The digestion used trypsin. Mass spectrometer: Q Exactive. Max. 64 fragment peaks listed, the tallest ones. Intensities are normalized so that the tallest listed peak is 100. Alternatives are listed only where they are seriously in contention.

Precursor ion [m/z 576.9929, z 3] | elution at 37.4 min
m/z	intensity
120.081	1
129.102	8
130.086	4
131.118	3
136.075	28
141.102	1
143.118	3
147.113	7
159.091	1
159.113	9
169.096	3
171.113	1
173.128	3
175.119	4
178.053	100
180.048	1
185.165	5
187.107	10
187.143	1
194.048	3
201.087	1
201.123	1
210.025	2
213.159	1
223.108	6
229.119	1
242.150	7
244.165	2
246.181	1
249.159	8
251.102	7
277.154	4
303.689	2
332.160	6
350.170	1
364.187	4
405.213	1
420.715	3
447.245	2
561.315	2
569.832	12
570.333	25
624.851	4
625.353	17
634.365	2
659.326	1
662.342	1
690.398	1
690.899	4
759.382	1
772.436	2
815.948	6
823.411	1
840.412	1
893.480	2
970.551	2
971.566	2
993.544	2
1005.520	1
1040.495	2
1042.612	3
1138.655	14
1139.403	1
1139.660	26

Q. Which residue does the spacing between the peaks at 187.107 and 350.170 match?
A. Gap 163.063: tyrosine (Y), residue mass 163.063.

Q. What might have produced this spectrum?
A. VSYLQPAETRPQLVK
Reliability: 99%

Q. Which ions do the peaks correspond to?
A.
136.075: imm Y
625.353: y11-NH3(2+)
1138.655: y10
569.832: y10(2+)
187.107: b2
159.113: a2
129.102: y1-H2O
147.113: y1
332.160: b3-H2O
624.851: y11-H2O(2+)
364.187: int. SYL
130.086: y1-NH3
169.096: b2-H2O
244.165: y4(2+)
561.315: y10-NH3(2+)
405.213: int. YLQ
246.181: y2
350.170: b3
690.398: y12(2+)

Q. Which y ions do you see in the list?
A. y1, y2, y4, y10 and y12.

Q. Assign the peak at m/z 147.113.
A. m/z 147.113: y1, the last residue (K), charge 1+.

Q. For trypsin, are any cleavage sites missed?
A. No, none.

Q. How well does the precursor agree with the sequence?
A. The calculated m/z comes out at 576.9929, for an error of -0.1 ppm.